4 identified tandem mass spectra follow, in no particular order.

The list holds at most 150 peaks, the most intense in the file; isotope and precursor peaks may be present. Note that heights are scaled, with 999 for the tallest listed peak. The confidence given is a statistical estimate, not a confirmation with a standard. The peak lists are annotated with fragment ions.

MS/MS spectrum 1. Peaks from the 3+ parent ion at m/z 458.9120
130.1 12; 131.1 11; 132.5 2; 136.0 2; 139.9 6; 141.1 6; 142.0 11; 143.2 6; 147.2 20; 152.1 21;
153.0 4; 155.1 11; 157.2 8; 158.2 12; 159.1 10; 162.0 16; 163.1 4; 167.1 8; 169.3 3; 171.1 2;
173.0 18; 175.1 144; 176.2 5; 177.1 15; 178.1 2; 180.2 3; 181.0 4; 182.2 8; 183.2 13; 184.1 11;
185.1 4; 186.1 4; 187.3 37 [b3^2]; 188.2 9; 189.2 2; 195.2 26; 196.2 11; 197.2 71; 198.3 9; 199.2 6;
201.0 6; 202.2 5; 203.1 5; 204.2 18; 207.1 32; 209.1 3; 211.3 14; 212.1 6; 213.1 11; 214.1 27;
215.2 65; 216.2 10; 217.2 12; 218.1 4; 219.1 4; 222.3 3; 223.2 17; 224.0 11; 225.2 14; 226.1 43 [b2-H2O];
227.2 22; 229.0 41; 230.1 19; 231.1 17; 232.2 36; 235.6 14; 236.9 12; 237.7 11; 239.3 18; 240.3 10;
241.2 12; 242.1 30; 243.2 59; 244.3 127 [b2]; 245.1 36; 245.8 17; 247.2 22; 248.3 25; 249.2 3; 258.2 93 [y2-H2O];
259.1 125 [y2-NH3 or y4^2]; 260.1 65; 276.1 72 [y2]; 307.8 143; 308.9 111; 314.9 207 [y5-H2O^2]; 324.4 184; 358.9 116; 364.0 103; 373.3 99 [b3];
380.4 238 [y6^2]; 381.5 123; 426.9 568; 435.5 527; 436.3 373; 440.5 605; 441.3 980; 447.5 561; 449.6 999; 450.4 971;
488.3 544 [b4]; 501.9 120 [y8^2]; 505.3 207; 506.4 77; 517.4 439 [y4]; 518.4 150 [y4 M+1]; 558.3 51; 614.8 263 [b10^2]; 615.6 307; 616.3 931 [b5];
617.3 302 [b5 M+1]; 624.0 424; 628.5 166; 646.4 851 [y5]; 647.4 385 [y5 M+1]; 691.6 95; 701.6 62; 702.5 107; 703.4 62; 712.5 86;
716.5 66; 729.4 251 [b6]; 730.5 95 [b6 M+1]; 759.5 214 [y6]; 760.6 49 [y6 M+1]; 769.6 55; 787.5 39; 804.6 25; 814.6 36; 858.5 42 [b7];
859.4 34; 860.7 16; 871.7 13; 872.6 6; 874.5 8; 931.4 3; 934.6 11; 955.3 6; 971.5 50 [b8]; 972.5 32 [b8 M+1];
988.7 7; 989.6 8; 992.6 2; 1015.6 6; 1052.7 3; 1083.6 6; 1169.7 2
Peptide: RSEDQIELKEK - very high
Precursor error: -0.6 ppm; Taxon: Homo sapiens; Observed mass: 1373.714 Da

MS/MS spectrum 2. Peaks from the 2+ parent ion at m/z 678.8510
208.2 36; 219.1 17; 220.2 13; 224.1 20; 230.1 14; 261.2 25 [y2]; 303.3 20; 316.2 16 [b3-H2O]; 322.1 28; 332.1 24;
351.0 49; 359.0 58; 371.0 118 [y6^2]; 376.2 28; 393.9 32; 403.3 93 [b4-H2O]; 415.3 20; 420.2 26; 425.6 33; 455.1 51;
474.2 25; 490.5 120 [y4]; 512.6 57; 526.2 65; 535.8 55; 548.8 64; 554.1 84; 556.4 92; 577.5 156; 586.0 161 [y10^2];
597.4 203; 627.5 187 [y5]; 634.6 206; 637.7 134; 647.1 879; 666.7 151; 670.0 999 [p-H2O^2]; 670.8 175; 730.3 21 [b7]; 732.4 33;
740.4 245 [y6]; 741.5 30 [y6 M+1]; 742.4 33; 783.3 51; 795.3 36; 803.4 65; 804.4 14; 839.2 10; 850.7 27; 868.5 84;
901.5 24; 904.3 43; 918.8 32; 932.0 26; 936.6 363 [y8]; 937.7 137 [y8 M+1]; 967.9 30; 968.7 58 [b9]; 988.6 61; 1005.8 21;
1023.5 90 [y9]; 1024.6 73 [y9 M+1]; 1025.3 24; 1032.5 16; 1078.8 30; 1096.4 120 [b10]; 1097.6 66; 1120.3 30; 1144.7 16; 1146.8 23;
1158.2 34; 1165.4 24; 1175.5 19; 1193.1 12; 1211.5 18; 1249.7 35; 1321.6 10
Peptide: VSM(ox)SPVLHTQNK - very high
Precursor error: +0.5 ppm; Taxon: Homo sapiens; Observed mass: 1355.687 Da

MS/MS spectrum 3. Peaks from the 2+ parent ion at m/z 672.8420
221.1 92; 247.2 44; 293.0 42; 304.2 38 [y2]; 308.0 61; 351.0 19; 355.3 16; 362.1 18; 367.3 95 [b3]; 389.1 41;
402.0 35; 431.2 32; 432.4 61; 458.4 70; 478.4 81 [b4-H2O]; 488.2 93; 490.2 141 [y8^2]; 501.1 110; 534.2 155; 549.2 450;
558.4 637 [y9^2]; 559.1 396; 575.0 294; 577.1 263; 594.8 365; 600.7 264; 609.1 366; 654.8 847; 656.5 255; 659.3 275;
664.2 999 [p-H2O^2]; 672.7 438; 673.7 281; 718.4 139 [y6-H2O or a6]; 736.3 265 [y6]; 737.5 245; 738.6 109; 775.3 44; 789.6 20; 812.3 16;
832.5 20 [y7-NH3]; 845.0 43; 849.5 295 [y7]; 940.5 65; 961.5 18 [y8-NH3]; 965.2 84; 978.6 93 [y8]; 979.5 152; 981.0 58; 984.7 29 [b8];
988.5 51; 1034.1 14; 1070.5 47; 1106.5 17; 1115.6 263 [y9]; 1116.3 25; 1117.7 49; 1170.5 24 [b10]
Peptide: TKHEIHHTGER - very high
Precursor error: +0.0 ppm; Taxon: Homo sapiens; Observed mass: 1343.669 Da

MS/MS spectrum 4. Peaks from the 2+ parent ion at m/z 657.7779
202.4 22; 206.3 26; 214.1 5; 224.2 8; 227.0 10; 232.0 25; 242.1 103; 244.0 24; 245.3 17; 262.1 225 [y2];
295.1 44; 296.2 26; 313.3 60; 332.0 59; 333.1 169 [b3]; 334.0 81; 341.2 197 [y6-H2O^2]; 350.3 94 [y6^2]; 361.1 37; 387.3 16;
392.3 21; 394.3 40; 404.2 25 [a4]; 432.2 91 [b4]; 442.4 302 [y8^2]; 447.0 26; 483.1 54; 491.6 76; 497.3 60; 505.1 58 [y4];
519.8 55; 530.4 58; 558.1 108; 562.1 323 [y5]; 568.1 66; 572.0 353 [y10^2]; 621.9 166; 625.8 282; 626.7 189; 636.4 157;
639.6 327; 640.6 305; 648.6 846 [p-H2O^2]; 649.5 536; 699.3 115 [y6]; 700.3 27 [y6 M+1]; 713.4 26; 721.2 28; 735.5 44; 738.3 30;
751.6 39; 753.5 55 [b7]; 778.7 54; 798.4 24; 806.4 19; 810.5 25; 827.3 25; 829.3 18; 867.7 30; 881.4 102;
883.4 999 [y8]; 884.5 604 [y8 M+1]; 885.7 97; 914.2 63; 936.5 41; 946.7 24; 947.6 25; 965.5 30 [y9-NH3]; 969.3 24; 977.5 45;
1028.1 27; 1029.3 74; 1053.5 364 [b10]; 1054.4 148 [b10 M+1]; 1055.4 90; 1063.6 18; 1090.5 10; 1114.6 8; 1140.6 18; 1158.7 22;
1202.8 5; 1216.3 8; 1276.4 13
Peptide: GDC(cam)VPSHGQDSR - very high
Precursor error: -0.5 ppm; Taxon: Homo sapiens; Observed mass: 1313.541 Da

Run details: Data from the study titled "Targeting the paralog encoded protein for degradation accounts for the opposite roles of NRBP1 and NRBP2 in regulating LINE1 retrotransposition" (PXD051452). The sample derives from Homo sapiens. The study asks how the paralogous pseudokinases NRBP1 and NRBP2 regulate LINE1 retrotransposition. Endogenous NRBP1/2 was immunoprecipitated from MCF-7 cells with an antibody recognising both proteins and compared with a normal rabbit IgG control, in three replicates, to define the interactome. The digest was prepared with trypsin. Fragment masses are of low resolution, good to about 0.5 m/z.